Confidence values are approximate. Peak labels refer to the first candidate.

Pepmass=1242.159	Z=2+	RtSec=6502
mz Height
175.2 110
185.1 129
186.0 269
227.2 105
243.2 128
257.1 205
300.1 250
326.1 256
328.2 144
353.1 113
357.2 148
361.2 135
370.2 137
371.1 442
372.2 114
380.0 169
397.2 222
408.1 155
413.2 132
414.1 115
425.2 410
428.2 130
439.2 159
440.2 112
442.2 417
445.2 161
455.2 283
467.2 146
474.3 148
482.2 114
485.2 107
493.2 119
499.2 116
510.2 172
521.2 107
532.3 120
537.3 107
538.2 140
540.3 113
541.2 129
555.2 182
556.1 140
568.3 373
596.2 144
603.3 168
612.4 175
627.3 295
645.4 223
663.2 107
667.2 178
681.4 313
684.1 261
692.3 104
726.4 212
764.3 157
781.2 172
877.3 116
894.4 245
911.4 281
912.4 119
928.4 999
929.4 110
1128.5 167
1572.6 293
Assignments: b(2) (186.0) | b(3) (300.1) | b(4)-H2O (353.1) | y(3) (361.2) | b(4) (371.1) | b(4) isotope (372.2) | b(5)-NH3 (425.2) | b(5) (442.2) | y(4) (474.3) | b(6)-H2O (537.3) | b(6)-NH3 (538.2) | b(6) (555.2) | y(5) (603.3) | b(7)-NH3 (667.2) | b(8)-NH3 (781.2) | b(9)-NH3 (894.4) | b(9) (911.4) | b(9) isotope (912.4) | y(8) (928.4) | y(8) isotope (929.4) | y(10) (1128.5)
Call: NANAALENLPEFASLPVEELITK (very strong, 99%)
Modifications: none | Formula: C111H179N27O37 | Share of listed intensity explained: 42% | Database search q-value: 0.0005 | Measured neutral mass: 2482.303 Da | Specificity: one end was not made by the enzyme | Residues whose order the peaks leave open: N1-A2, E7-L9, P10-A13, S14-L15, P16-E18, I21-K23

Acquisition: The sample is from Salmonella phage SPN3US. Sample details: material: cells; medium: M9CA medium with glucose. The peptides result from digestion with trypsin. The experiment used Orbitrap Fusion Lumos as its mass spectrometer. MS2 resolution: low (0.5 m/z tolerance).